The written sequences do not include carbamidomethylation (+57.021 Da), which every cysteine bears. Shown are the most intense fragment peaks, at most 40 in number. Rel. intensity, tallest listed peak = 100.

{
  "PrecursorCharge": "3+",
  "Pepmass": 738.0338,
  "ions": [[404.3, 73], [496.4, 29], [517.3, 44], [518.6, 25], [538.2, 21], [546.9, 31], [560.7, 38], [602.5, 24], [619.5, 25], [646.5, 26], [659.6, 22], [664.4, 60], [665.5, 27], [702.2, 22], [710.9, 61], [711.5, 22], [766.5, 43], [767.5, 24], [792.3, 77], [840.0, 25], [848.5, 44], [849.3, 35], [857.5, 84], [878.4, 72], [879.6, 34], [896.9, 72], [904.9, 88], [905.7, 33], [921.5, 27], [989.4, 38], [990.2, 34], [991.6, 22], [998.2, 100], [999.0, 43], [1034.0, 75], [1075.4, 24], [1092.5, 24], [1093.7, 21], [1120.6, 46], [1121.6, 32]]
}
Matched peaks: [(404.3, "y4"), (517.3, "y5"), (664.4, "y6"), (792.3, "y7"), (921.5, "y8"), (518.6, "y9++"), (1092.5, "y10"), (546.9, "y10++"), (878.4, "b8"), (991.6, "b9"), (496.4, "b9++"), (1120.6, "b10"), (560.7, "b10++"), (646.5, "b12++"), (710.9, "b13++"), (848.5, "b15++"), (904.9, "b16++"), (998.2, "b18++"), (1034.0, "b19++"), (602.5, "y11-H2O++"), (538.2, "y10-NH3++ or y10-H2O++"), (665.5, "y6 M+1"), (879.6, "b8 M+1"), (1121.6, "b10 M+1")]
Peptide matches: {"LGEHN[+0.9840]INVLEGNEQFIDAAK": "favoured", "LGEHNIN[+0.9840]VLEGNEQFIDAAK": "outside chance"}
Positional isomers that this scan does not fully resolve.
Protein: trypsin (Prss1, Q9Z1R9)
Residues: 73-92
Organism: Mus musculus

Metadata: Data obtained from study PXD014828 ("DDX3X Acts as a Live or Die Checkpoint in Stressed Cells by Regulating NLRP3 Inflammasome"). Taxonomy: Mus musculus. Sample conditions: material: bone marrow-derived macrophages; extract: antibody immunoprecipitate, in-gel trypsin/LysC digest. Proteolysis: trypsin. Instrument | Q Exactive. Fragment tolerance: 0.5 m/z.